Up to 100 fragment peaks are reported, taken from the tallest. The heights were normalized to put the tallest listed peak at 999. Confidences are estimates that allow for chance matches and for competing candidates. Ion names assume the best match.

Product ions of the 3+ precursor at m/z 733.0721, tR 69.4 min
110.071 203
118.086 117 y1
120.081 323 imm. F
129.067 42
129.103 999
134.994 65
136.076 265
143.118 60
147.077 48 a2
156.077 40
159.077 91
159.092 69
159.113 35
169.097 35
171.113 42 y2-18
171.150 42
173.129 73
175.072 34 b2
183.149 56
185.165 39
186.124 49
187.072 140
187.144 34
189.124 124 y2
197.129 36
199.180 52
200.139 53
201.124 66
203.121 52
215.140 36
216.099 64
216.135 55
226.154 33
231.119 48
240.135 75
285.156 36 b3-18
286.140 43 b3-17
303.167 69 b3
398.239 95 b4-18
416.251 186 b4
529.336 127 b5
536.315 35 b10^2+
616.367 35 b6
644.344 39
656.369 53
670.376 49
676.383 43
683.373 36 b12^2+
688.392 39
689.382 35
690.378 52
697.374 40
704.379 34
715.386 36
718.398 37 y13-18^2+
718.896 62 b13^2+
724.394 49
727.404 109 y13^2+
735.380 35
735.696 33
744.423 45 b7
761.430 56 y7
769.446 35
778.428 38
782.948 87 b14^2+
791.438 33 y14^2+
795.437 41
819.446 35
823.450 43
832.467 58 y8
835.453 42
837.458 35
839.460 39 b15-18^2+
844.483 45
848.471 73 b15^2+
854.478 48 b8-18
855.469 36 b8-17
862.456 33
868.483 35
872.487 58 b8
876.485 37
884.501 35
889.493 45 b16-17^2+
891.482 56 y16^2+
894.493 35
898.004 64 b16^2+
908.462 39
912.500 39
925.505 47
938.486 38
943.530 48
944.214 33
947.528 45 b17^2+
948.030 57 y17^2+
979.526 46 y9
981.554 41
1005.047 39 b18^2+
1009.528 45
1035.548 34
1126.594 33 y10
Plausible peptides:
- SSKLISQQKAFFAKMVVDAV (confidence 99%)
PTMs: none | Chemical formula: C100H165N25O28S | Monoisotopic mass: 2196.1977 Da | Error: -1.5 ppm | Backbone bonds with an ion: 17 of 19 | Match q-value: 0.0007 | Source protein: T-complex protein 1 subunit eta (CCT7, Q99832) | Location: 164-183 | Precursor neutral mass: 2196.194 Da

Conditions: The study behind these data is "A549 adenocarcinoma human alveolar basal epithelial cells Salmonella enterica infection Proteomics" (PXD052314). Species in the dataset: Escherichia coli and Homo sapiens. Conditions of this sample: strain: A549; material: cells. The peptides were measured without protease digestion. Instrument = Orbitrap Exploris 480; fragmentation = HCD.